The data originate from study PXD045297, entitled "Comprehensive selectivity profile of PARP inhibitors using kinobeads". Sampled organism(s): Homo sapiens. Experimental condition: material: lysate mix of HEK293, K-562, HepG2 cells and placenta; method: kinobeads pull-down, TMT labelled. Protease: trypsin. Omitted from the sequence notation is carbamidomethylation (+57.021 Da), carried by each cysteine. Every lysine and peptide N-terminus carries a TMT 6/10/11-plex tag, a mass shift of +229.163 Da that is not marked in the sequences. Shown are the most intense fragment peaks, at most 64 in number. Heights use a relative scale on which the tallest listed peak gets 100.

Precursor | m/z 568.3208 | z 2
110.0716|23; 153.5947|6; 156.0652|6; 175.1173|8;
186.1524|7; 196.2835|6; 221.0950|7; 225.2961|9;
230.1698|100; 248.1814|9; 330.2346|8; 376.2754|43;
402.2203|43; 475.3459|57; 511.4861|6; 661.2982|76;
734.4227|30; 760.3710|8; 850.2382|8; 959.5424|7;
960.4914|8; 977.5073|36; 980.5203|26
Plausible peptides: {"GDGSDVK": "85%", "another sequence or form": "15%"}
Elemental formula: C42[13C]8H84N10[15N]2O17
Error: -1.4 ppm
Matched intensity: 66%
Bonds covered: 3 of 6
Protein: P antigen family member 4 (PAGE4, O60829)
Location: 76-82
Order not fixed by the main ion series: G1-D2, G3-D5
Peak assignments:
110.0716|23 "n/a"; 153.5947|6 "n/a"; 156.0652|6 "n/a"; 175.1173|8 "n/a";
186.1524|7 "n/a"; 196.2835|6 "n/a"; 221.0950|7 "n/a"; 225.2961|9 "n/a";
230.1698|100 "intact tag"; 248.1814|9 "n/a"; 330.2346|8 "n/a"; 376.2754|43 "y1";
402.2203|43 "b2"; 475.3459|57 "y2"; 511.4861|6 "n/a"; 661.2982|76 "b5";
734.4227|30 "y5"; 760.3710|8 "b6"; 850.2382|8 "n/a"; 959.5424|7 "n/a";
960.4914|8 "n/a"; 977.5073|36 "n/a"; 980.5203|26 "n/a"